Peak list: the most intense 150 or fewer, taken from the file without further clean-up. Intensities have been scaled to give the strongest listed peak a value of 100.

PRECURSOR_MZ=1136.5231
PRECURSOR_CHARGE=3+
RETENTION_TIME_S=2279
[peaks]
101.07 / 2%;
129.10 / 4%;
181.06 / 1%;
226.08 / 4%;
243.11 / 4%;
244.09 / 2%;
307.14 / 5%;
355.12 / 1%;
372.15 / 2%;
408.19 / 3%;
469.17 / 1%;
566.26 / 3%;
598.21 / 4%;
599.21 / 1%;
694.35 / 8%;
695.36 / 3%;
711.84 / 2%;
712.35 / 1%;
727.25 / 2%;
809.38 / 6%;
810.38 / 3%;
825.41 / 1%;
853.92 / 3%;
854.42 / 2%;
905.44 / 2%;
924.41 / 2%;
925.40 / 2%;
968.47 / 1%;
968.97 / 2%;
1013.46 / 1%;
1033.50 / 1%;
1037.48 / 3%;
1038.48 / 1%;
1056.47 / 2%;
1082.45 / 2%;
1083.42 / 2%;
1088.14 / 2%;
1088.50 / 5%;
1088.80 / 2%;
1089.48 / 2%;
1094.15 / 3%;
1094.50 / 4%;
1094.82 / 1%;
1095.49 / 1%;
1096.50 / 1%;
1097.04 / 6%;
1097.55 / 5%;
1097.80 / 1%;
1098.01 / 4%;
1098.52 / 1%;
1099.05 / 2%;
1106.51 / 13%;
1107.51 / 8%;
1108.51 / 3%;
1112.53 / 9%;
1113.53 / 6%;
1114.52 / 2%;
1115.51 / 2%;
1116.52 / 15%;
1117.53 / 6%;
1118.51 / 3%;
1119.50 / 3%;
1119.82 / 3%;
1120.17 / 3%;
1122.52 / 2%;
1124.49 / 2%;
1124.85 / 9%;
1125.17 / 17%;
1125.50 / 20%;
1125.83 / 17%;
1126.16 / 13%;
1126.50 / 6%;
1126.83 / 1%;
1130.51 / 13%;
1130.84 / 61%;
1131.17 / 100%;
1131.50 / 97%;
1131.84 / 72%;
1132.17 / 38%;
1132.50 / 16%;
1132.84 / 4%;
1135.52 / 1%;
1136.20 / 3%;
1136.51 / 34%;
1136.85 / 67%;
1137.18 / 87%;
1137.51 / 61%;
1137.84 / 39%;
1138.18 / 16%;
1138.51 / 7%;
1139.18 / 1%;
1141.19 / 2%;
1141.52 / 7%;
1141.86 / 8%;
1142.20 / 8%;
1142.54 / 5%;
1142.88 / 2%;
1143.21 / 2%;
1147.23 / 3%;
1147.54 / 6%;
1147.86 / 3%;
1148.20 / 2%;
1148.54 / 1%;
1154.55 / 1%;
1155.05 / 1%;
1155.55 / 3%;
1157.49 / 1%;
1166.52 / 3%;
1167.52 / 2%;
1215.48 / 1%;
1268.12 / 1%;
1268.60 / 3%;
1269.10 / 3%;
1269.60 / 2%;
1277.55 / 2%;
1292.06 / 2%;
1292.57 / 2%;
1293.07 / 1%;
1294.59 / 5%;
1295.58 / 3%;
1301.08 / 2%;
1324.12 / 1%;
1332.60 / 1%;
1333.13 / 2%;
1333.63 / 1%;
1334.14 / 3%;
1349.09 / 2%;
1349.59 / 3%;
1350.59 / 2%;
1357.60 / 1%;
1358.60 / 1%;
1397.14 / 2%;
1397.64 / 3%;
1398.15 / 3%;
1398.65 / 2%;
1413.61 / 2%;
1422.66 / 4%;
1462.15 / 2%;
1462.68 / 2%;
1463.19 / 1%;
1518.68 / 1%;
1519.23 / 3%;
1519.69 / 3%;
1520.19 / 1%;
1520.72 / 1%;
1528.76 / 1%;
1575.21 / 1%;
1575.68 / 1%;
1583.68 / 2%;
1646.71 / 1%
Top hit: QNENEEENLDKEQTGNLKQELDDKSATC[Carbamidomethyl]K
Certainty: 99%
PTMs: carbamidomethylation on C28
Molecular formula: C136H223N41O59S
Precursor error: +1.3 ppm
Explained intensity: 63%
Backbone bonds with an ion: 19 of 28
Protein: ATP-dependent RNA helicase DDX24 (DDX24, Q9GZR7)
Neutral mass: 3406.547 Da
Order taken from the database: Q1-N2, N4-E5, N8-L9, K11-E12, Q13-T14, N16-L17, S25-A26, C28-K29
Fragment ions: 101.07 (a1), 129.10 (y1-H2O), 226.08 (b2-NH3), 243.11 (b2), 244.09 (internal NE), 307.14 (y2), 355.12 (b3-NH3), 372.15 (b3), 408.19 (y3), 469.17 (b4-NH3), 566.26 (y5), 598.21 (b5-NH3), 599.21 (b5-NH3 M+1), 694.35 (y6), 695.36 (y6 M+1), 711.84 (y12²⁺), 712.35 (y12²⁺ M+1), 727.25 (b6-NH3), 809.38 (y7), 810.38 (y7 M+1), 825.41 (y14²⁺), 853.92 (y15²⁺), 854.42 (y15²⁺ M+1), 924.41 (y8), 925.40 (y8 M+1), 968.47 (y17²⁺), 968.97 (y17²⁺ M+1), 1037.48 (y9), 1038.48 (y9 M+1), 1082.45 (b9-H2O), 1083.42 (b9-NH3), 1097.04 (y19²⁺), 1097.55 (y19²⁺ M+1), 1112.53 (b19-H2O²⁺), 1130.51 (precursor-H2O³⁺), 1130.84 (precursor-NH3³⁺), 1131.17 (precursor-NH3³⁺ M+1), 1131.50 (precursor-NH3³⁺ M+2), 1131.84 (precursor-NH3³⁺ M+3), 1136.51 (precursor³⁺), 1136.85 (precursor³⁺ M+1), 1137.18 (precursor³⁺ M+2), 1137.51 (precursor³⁺ M+3), 1154.55 (y20²⁺), 1155.05 (y20²⁺ M+1), 1166.52 (y10), 1167.52 (y10 M+1), 1215.48 (b10), 1268.12 (y22²⁺), 1277.55 (y11-NH3), 1294.59 (y11), 1324.12 (y23-NH3²⁺), 1349.09 (b23-NH3²⁺), 1349.59 (b23-NH3²⁺ M+1), 1357.60 (b23²⁺), 1397.14 (y24²⁺), 1397.64 (y24²⁺ M+1), 1422.66 (y12), 1518.68 (y26²⁺)

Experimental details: Taxonomy: Homo sapiens. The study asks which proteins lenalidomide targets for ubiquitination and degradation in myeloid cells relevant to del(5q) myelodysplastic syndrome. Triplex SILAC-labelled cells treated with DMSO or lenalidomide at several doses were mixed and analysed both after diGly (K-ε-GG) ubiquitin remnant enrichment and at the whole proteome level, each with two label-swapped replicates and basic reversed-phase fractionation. The sample: extract: whole proteome; method: triplex SILAC (light/medium/heavy), basic reversed-phase fractionation, Q Exactive; silac mix: light lenalidomide 1 uM, medium lenalidomide 10 uM, heavy DMSO; fraction: 07. Enzyme used for proteolysis: trypsin. Precursors were fragmented using HCD.